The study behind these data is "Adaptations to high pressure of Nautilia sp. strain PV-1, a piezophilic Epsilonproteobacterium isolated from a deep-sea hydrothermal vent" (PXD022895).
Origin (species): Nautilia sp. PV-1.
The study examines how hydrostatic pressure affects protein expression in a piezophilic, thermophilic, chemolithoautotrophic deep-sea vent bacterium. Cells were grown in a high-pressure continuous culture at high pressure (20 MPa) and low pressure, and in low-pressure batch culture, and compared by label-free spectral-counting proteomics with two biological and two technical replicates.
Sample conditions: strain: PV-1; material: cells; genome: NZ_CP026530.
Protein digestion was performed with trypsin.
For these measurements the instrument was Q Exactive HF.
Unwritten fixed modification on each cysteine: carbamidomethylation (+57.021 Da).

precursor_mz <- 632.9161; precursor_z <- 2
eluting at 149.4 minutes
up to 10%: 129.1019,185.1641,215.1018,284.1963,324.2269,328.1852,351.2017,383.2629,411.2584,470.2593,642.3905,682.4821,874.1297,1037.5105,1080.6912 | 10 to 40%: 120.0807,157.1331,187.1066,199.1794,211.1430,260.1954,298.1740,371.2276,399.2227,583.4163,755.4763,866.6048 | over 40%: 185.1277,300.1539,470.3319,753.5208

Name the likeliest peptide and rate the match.
ALDVIAVLPIIK - 99%

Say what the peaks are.
260.1954 is y2; 470.3319 is y4; 583.4163 is y5; 682.4821 is y6; 753.5208 is y7; 866.6048 is y8; 1080.6912 is y10; 185.1277 is b2; 300.1539 is b3; 399.2227 is b4; 129.1019 is y1-H2O; 157.1331 is a2; 371.2276 is a4; 187.1066 is internal-DV-CO; 211.1430 is internal-LP; 215.1018 is internal-DV; 284.1963 is internal-VIA; 324.2269 is internal-LPI; 328.1852 is internal-LDV; 383.2629 is internal-VIAV

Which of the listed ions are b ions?
b2, b3 and b4.

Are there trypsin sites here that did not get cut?
None present.

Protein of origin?
diguanylate cyclase (NAMH_1485, B9L689, Nautilia profundicola), residues 103 to 114.